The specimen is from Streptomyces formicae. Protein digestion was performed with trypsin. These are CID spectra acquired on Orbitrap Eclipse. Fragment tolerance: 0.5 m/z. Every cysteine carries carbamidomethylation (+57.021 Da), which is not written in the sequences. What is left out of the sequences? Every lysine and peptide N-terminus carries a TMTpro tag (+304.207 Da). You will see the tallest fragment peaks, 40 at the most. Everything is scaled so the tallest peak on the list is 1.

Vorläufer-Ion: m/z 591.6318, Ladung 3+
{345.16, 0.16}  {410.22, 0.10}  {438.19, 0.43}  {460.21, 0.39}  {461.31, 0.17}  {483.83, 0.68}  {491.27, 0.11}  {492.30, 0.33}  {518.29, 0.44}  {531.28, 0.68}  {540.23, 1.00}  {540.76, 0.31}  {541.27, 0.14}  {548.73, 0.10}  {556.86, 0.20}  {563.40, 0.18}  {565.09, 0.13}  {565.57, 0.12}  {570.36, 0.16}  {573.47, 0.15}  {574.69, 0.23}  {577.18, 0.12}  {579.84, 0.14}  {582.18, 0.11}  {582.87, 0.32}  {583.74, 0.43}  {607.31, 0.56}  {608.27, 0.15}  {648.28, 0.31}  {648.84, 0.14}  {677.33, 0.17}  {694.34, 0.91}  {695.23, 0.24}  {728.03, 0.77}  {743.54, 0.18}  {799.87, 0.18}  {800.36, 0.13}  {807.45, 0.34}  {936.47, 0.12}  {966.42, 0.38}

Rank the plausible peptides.
GVESCELSFDGLR
How sure: almost certain

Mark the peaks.
345.16,y_3
460.21,y_4
483.83,b_6++
531.28,b_7-H2O++
540.23,b_7++
548.73,y_9++
583.74,b_8++
607.31,y_5
608.27,y_5 isotope
677.33,b_4
694.34,y_6
695.23,y_6 isotope
743.54,b_11++
799.87,b_12++
807.45,y_7
936.47,y_8
966.42,b_6

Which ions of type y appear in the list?
y3, y4, y5, y6, y7, y8 and y9.

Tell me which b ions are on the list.
b4, b6, b7, b8, b11 and b12.

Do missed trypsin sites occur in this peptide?
No site was missed.